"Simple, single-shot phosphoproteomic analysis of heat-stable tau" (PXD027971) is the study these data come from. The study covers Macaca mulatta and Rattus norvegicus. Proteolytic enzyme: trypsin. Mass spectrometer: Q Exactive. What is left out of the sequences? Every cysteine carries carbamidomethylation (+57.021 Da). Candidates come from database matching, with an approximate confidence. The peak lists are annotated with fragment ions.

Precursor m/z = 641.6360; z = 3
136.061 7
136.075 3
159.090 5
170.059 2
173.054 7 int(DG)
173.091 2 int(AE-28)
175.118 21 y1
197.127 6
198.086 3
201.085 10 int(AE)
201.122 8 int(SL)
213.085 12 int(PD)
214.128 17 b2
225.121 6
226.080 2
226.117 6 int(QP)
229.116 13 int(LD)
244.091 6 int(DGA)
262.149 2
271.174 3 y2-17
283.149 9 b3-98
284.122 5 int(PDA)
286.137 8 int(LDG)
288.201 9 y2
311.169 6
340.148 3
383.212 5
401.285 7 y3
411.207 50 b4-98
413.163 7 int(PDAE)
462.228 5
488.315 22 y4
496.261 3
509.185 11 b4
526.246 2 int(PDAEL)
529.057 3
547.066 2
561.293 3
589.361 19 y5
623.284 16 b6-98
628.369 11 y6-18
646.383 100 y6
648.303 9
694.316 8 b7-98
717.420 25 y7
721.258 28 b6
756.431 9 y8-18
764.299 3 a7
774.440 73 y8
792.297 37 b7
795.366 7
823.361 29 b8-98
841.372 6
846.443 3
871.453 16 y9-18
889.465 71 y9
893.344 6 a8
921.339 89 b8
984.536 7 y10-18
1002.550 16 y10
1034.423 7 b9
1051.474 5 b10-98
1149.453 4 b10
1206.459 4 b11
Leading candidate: RGS[Phospho]QPDAELDGAGTSLLR
Estimated probability: 99%
PTMs: phosphorylation on S3
Monoisotopic mass: 1921.8895 Da
Precursor error: -1.7 ppm
Cleavages seen: 14 of 17
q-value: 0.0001
Protein's organism: Rattus norvegicus